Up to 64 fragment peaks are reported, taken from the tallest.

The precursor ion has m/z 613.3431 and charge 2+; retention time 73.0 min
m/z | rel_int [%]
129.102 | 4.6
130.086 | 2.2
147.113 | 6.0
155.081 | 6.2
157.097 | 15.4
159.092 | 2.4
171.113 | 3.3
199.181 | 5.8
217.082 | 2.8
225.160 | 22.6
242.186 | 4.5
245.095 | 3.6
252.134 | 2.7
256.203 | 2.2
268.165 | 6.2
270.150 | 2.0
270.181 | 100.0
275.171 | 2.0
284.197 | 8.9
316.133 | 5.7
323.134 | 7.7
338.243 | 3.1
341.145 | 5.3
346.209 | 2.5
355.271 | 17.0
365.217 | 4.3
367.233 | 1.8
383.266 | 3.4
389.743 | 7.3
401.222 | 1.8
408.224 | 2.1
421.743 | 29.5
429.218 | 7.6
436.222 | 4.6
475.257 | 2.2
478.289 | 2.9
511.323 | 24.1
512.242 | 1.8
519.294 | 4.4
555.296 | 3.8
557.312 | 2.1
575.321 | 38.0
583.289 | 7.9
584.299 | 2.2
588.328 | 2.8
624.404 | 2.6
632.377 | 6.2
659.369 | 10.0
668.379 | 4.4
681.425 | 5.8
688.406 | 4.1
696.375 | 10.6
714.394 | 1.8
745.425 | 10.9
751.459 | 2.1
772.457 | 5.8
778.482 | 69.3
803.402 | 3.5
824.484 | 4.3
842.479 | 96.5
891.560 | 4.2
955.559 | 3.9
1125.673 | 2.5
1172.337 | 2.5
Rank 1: [-17.0265]-QAASLIAIEAQK
Estimated probability: 90%
Molecular formula: C54H92N14O18
Share of listed intensity explained: 9%
Cleavages seen: 7 of 11
Neutral mass: 1224.672 Da
Stretches of unproven order: Q1-S4, A7-I8
Matched peaks: y1 = 147.113, y2 = 275.171, y3 = 346.209, y4 = 475.257, y6 = 659.369, y7 = 772.457, b4 = 341.145, y1-H2O = 129.102, y1-NH3 = 130.086, b4-H2O = 323.134, b5-H2O = 436.222, a2 = 155.081

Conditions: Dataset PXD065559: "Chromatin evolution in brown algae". The study surveys histone post-translational modifications across brown algae and an outgroup to trace chromatin evolution. Histones from fertile gametophytes of several species were profiled by mass spectrometry to identify modifications, alongside ChIP-seq and RNA-seq. Conditions of this sample: organism: Undaria pinnatifida; medium: Provasoli enriched seawater; extract: acid-extracted histones, in-gel trypsin digest; method: Orbitrap Astral, data-dependent acquisition. The digest was prepared with trypsin. Acquired with HCD fragmentation.